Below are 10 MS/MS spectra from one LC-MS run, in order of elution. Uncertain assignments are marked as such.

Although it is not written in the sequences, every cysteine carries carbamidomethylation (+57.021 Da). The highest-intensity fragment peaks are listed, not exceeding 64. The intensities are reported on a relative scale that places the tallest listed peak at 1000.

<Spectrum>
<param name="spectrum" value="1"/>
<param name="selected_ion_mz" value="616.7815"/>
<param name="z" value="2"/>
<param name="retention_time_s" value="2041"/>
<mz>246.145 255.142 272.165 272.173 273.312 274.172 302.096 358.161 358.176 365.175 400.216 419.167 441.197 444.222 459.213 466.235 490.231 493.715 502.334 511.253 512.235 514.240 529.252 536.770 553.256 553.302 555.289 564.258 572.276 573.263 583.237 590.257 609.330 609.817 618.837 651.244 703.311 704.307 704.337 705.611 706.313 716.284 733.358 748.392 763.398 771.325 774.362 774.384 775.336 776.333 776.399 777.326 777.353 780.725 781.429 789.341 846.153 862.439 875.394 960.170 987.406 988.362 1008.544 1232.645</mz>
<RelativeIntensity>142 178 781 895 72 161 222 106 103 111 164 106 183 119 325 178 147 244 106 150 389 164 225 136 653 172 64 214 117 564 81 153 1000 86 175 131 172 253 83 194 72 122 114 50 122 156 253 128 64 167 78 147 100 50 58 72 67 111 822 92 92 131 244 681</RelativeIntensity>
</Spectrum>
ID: DLQ[Deamidated]TAMQGDPR
P(correct): 0.95
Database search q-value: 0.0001
Observed mass: 1231.548 Da
Fragment annotation:
255.142 y2-NH3
272.173 y2
358.161 b3
441.197 b4-H2O
444.222 y4
459.213 b4
493.715 y9-H2O 2+
512.235 b5-H2O
572.276 y5
703.311 y6
771.325 b7-H2O
774.362 y7
789.341 b7
875.394 y8
987.406 y9-NH3

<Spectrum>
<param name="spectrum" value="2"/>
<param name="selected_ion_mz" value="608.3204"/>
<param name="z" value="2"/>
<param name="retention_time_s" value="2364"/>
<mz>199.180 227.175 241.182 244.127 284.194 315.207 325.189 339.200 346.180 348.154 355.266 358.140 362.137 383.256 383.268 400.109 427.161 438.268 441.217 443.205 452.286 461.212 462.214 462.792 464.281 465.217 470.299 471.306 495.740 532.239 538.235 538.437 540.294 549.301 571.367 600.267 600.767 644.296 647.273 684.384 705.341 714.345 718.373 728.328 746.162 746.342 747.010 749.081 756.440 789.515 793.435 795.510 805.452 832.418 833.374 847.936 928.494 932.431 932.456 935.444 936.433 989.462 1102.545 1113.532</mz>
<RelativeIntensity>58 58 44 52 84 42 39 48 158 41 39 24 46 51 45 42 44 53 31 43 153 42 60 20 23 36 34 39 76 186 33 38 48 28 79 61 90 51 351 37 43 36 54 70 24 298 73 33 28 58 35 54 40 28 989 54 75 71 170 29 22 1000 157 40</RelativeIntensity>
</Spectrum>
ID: IIGVSVDAN[Deamidated]GNR
P(correct): 0.98
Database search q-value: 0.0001
Observed mass: 1214.626 Da
Fragment annotation:
199.180 a2
227.175 b2
244.127 internal GVS
284.194 b3
346.180 y3
383.268 b4
452.286 b5-H2O
461.212 y4
470.299 b5
532.239 y5
647.273 y6
684.384 b7
728.328 y7-H2O
746.342 y7
833.374 y8
932.431 y9
989.462 y10
1102.545 y11

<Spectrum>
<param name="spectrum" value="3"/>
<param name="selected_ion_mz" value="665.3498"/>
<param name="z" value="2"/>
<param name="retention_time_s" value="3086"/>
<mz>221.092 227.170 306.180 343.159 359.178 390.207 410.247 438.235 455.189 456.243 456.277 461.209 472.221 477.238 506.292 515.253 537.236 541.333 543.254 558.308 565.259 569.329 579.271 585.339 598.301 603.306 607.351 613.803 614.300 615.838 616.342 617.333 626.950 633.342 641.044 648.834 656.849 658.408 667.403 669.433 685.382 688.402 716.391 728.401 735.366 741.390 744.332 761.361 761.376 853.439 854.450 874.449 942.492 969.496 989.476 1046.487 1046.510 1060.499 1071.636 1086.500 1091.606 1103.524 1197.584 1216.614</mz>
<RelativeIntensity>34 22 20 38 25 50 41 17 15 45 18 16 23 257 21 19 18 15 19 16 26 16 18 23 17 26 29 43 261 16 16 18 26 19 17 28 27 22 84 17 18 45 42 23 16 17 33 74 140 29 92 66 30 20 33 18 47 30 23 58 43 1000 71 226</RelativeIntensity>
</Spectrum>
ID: LIGGDLFHSTNR
P(correct): 0.99
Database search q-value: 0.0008
Observed mass: 1328.685 Da
Fragment annotation:
343.159 internal IGGD
390.207 y3
438.235 b5-H2O
456.243 b5
477.238 y4
541.333 a6
543.254 y10-H2O 2+
569.329 b6
614.300 y5
656.849 precursor-NH3 2+
688.402 a7
716.391 b7
744.332 y6-NH3
761.376 y6
874.449 y7
989.476 y8
1046.510 y9
1086.500 y10-NH3
1103.524 y10
1216.614 y11

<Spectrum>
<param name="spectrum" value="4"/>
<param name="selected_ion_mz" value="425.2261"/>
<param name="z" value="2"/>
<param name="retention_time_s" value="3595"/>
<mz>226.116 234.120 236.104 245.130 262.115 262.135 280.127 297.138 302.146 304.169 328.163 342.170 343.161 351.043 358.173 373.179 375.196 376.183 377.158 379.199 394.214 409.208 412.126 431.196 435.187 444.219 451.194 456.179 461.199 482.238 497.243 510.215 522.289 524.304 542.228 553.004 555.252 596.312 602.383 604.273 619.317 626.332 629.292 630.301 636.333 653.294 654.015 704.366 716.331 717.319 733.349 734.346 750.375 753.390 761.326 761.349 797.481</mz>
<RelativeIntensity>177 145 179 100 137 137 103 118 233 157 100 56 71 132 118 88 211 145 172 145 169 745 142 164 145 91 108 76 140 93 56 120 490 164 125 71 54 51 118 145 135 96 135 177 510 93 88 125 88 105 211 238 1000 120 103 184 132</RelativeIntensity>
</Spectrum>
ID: VNNLFDK
P(correct): 0.98
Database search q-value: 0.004
Observed mass: 848.438 Da
Fragment annotation:
262.135 y2
328.163 b3
376.183 internal LFD
409.208 y3
522.289 y4
619.317 y5-NH3
636.333 y5
733.349 y6-NH3
750.375 y6

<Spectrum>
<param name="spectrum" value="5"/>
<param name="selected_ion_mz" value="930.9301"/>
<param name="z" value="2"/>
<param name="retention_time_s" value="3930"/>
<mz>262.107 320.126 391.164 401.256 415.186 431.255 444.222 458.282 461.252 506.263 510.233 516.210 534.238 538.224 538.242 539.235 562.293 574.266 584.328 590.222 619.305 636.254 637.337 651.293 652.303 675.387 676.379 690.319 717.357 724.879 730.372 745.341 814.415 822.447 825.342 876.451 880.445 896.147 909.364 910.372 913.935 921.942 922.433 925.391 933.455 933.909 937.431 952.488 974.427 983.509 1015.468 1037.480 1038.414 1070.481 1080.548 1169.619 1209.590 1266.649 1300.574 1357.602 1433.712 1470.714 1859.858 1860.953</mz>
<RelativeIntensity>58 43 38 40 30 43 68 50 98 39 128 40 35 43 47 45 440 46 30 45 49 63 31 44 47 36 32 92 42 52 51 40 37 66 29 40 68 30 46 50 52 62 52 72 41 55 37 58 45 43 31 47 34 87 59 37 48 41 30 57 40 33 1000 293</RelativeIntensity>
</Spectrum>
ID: FGDAFNEQ[Deamidated]EFITTNAR
P(correct): 0.90
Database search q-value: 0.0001
Observed mass: 1859.846 Da
Fragment annotation:
320.126 b3
391.164 b4
444.222 y4-NH3
461.252 y4
538.224 b5
562.293 y5
675.387 y6
822.447 y7
910.372 b8
921.942 precursor-H2O 2+
922.433 precursor-NH3 2+
1080.548 y9
1209.590 y10
1470.714 y12

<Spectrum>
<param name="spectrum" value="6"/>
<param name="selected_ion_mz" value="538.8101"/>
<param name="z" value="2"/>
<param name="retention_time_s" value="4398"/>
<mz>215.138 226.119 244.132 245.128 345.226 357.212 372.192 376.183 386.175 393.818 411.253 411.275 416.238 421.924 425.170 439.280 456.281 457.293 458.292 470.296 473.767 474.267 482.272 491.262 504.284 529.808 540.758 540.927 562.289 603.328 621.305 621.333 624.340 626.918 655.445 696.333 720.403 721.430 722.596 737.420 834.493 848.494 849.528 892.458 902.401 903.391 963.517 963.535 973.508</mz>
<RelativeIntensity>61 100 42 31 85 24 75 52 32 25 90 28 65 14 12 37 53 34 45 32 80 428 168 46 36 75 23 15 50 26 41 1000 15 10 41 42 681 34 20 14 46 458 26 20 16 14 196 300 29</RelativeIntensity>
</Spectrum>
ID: LDKVFELGR
P(correct): 0.99
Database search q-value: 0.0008
Observed mass: 1075.606 Da
Fragment annotation:
345.226 y3
357.212 b3
376.183 internal VFE
416.238 y7-NH3 2+
456.281 b4
474.267 y4
482.272 y8 2+
504.284 internal KVFE
529.808 precursor-H2O 2+
603.328 y5-H2O
621.333 y5
720.403 y6
848.494 y7
963.517 y8

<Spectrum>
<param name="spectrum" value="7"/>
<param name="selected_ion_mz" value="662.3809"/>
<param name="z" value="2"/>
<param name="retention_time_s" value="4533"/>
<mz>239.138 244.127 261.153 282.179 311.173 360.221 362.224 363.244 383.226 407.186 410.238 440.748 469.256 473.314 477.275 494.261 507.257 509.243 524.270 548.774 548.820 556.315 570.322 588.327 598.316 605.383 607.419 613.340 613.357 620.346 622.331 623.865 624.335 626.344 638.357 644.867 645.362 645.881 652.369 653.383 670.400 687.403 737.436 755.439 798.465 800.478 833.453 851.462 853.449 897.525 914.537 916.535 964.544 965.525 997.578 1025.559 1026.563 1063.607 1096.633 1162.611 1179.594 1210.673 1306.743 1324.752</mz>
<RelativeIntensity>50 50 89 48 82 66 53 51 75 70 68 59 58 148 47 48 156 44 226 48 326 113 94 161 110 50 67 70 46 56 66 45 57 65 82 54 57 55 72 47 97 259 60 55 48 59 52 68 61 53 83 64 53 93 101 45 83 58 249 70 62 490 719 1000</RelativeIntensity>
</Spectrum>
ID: LNVT[Dehydrated]NLVDLVNK
P(correct): 0.90
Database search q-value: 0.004
Observed mass: 1322.747 Da
Fragment annotation:
244.127 y2-NH3
261.153 y2
311.173 internal T[Dehydrated]NL
360.221 y3
410.238 b4
473.314 y4
507.257 b5-NH3
548.820 y10 2+
570.322 y5-H2O
588.327 y5
620.346 b6-NH3
653.383 precursor-H2O 2+
687.403 y6
800.478 y7
833.453 b8-H2O
851.462 b8
914.537 y8
964.544 b9
997.578 y9
1063.607 b10
1096.633 y10
1210.673 y11

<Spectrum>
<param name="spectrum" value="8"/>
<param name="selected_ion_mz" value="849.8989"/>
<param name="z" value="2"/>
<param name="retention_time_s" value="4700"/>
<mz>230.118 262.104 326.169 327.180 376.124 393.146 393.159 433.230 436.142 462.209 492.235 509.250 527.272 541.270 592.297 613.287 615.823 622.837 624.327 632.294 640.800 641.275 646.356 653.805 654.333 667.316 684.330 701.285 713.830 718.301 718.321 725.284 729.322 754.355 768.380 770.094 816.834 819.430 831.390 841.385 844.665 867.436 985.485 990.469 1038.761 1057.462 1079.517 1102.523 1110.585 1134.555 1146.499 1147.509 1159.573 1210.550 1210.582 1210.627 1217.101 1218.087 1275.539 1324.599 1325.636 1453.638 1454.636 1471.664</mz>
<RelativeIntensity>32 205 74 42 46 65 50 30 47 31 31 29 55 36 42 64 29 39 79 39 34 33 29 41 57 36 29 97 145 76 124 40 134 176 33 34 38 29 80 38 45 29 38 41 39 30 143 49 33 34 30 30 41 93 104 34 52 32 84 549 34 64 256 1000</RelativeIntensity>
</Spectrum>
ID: NIPVEADEIET[Dehydrated]LMNE
P(correct): 0.60
Lower-ranked matches: NIPVEADEIE[Dehydrated]TLMNE [0.25]
Observed mass: 1697.783 Da
Fragment annotation (top candidate):
262.104 y2
326.169 internal PVE
393.146 y3
641.275 internal PVEADE
701.285 y6-NH3
718.301 y6
831.390 y7
841.385 precursor-NH3 2+
1146.499 y10
1147.509 y10 M+1
1275.539 y11
1453.638 y13-H2O
1454.636 y13-NH3
1471.664 y13

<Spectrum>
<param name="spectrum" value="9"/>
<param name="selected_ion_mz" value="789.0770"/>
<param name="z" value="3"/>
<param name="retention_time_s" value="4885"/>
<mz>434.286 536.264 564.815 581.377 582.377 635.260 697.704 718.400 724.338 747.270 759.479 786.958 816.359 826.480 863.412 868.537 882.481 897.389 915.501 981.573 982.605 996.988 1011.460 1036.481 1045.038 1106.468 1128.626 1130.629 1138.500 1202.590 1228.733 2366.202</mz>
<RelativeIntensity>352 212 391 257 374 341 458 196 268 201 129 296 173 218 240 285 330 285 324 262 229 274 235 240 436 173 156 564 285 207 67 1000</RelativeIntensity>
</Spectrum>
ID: LYVCN[Deamidated]GSTLEVFDALTLAHLK
P(correct): 0.75
Observed mass: 2364.209 Da
Fragment annotation:
536.264 b4
564.815 y10 2+
581.377 y5
915.501 y17 2+
981.573 y9
1045.038 y19 2+
1128.626 y10
1138.500 b10

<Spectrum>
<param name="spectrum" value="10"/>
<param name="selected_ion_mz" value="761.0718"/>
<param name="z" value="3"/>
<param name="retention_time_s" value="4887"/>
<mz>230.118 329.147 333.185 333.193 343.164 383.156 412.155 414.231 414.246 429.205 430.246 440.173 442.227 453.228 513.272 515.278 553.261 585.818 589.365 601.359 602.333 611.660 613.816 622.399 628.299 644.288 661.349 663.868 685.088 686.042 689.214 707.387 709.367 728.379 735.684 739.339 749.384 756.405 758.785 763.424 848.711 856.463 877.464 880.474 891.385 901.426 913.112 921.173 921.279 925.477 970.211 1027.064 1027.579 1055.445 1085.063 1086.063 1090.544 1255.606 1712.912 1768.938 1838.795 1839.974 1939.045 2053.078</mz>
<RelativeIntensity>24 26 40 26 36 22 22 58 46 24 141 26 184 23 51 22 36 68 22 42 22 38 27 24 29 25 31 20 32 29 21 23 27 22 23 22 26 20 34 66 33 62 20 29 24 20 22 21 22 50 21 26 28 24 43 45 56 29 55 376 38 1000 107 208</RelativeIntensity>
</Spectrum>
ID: LDNVAGWILELDRGEGIPWK
P(correct): 0.90
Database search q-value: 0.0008
Observed mass: 2280.194 Da
Fragment annotation:
329.147 internal DNV
333.193 y2
343.164 b3
430.246 y3
442.227 b4
513.272 b5
553.261 b6-NH3
585.818 y10 2+
739.339 b7-NH3
763.424 y13 2+
856.463 y14 2+
1768.938 y15
1839.974 y16
1939.045 y17
2053.078 y18

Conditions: The sample was sourced from Flavobacterium johnsoniae. Sample details: medium: CYE medium. Cleavage enzyme: trypsin. Data were collected on timsTOF Pro.